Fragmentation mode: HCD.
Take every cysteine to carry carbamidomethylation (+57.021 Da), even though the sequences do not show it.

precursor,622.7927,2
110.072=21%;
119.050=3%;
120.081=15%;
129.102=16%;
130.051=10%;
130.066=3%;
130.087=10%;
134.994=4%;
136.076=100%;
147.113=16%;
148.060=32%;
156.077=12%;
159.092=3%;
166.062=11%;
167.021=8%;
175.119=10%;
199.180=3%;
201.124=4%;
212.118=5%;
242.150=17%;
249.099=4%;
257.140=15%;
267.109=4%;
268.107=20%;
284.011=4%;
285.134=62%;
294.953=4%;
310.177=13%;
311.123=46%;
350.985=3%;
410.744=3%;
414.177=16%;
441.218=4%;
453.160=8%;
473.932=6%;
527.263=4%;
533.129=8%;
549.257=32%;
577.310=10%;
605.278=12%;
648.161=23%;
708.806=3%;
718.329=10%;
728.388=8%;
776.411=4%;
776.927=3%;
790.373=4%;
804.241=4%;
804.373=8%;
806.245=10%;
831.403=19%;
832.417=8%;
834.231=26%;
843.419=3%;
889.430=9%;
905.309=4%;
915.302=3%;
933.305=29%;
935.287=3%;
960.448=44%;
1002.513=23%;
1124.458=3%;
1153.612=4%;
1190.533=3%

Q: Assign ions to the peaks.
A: y1 +K at 147.113, y2 +Y at 310.177, y3 +M at 441.218, y5 +YN at 718.329, y6 +L at 831.403, y7 +E at 960.448, y8²⁺ +H at 549.257, b2 +FH at 285.134, b3 +E at 414.177, b4 +L at 527.263, b6 +YN at 804.373, y1-H2O at 129.102, y1-NH3 at 130.087, a2 at 257.140, internal HE-H2O at 249.099, internal HE at 267.109, immonium H at 110.072, immonium F at 120.081, immonium Y at 136.076

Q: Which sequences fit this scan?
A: FHELYNMYK [very strong]